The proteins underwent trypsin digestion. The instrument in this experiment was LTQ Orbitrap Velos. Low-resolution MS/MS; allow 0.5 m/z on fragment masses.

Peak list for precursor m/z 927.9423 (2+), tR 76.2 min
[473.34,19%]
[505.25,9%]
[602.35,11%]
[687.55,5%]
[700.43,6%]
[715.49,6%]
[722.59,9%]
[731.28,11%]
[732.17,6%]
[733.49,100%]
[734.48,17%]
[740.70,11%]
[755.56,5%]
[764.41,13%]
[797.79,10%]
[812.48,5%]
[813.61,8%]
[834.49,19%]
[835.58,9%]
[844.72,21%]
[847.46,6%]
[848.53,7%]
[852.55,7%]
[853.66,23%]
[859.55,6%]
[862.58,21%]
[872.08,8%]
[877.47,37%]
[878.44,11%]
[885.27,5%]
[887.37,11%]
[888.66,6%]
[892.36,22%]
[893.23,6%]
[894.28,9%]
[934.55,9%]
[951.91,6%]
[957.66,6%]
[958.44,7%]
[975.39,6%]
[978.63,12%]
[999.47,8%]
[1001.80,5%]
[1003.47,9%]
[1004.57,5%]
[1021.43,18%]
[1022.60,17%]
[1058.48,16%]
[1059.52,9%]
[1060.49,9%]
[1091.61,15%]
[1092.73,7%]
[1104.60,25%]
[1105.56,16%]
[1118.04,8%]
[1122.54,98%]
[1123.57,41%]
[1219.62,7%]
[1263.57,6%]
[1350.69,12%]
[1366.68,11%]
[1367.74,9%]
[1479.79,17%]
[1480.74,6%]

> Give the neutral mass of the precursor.
In daltons, 1853.870, from (m/z − 1.00728) × 2.

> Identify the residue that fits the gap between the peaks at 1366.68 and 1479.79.
Gap of 113.11 observed, consistent with residue mass 113.08 for leucine or isoleucine (L/I).

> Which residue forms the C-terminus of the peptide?
L/I = leucine or isoleucine.

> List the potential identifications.
- KSM(ox)AASGDLGSTPFLDEL [0.99]

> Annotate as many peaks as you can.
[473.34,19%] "none"
[505.25,9%] "b5"
[602.35,11%] "none"
[687.55,5%] "none"
[700.43,6%] "none"
[715.49,6%] "y6-H2O"
[722.59,9%] "none"
[731.28,11%] "none"
[732.17,6%] "none"
[733.49,100%] "y6"
[734.48,17%] "y6 isotope"
[740.70,11%] "none"
[755.56,5%] "none"
[764.41,13%] "b8"
[797.79,10%] "none"
[812.48,5%] "none"
[813.61,8%] "none"
[834.49,19%] "y7"
[835.58,9%] "y7 isotope"
[844.72,21%] "none"
[847.46,6%] "none"
[848.53,7%] "none"
[852.55,7%] "none"
[853.66,23%] "none"
[859.55,6%] "b9-H2O"
[862.58,21%] "b17(2+)"
[872.08,8%] "none"
[877.47,37%] "b9"
[878.44,11%] "b9 isotope"
[885.27,5%] "none"
[887.37,11%] "none"
[888.66,6%] "none"
[892.36,22%] "none"
[893.23,6%] "none"
[894.28,9%] "none"
[934.55,9%] "b10"
[951.91,6%] "none"
[957.66,6%] "none"
[958.44,7%] "none"
[975.39,6%] "none"
[978.63,12%] "y9"
[999.47,8%] "none"
[1001.80,5%] "none"
[1003.47,9%] "b11-H2O"
[1004.57,5%] "none"
[1021.43,18%] "b11"
[1022.60,17%] "none"
[1058.48,16%] "none"
[1059.52,9%] "none"
[1060.49,9%] "none"
[1091.61,15%] "y10"
[1092.73,7%] "y10 isotope"
[1104.60,25%] "b12-H2O"
[1105.56,16%] "none"
[1118.04,8%] "none"
[1122.54,98%] "b12"
[1123.57,41%] "b12 isotope"
[1219.62,7%] "b13"
[1263.57,6%] "y12"
[1350.69,12%] "y13"
[1366.68,11%] "b14"
[1367.74,9%] "b14 isotope"
[1479.79,17%] "b15"
[1480.74,6%] "b15 isotope"